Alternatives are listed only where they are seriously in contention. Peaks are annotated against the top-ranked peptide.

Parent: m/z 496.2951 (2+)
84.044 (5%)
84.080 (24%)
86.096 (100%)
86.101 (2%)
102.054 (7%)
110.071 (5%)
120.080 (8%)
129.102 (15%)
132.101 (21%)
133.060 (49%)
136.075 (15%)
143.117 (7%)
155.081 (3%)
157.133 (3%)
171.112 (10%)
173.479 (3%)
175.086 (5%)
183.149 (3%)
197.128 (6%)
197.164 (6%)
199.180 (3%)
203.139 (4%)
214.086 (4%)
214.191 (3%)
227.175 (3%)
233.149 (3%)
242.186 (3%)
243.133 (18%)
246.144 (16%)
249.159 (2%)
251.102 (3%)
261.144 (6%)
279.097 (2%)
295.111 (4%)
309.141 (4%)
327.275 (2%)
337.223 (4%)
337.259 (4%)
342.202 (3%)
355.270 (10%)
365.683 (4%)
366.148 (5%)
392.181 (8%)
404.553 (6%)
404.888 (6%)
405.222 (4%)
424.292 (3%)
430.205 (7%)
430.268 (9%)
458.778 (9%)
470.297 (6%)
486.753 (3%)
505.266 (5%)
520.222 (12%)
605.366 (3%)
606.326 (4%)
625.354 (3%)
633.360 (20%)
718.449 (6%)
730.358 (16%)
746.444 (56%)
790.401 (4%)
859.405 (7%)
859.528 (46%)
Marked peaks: 84.080 imm. K-NH3, 86.096 imm. L/I, 133.060 y2, 136.075 imm. Y, 143.117 LG-CO internal, 171.112 LG internal, 199.180 LI-CO internal, 214.191 a2, 227.175 LI internal, 242.186 b2, 246.144 y3, 251.102 DY-CO internal, 279.097 DY internal, 327.275 a3, 337.259 b3-H2O, 342.202 LID internal, 355.270 b3, 392.181 IDY internal, 430.268 b7^2, 458.778 b8^2, 470.297 b4, 505.266 LIDY internal, 605.366 a5, 633.360 b5, 718.449 a6, 746.444 b6, 859.528 b7
Call: KLIDYILGG - 99%
Precursor error: +0.7 ppm; Bonds covered: 7 of 8; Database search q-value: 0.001

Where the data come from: organism=Homo sapiens. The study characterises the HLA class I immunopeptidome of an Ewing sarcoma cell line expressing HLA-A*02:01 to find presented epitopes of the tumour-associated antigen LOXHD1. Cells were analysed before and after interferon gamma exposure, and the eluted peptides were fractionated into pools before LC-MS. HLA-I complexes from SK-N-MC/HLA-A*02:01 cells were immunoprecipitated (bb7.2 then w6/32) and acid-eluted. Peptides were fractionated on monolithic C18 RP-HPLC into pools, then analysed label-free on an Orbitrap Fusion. Experimental condition: run type: fraction series; strain: SK-N-MC expressing HLA-A*02:01; material: cells; health: Ewing sarcoma; treatment: interferon gamma; dose: 100 IU/mL; time: 24 h; extract: HLA class I peptides (bb7.2 immunoprecipitation); fraction: 8. The peptides were measured without protease digestion. Acquired on Orbitrap Fusion with HCD.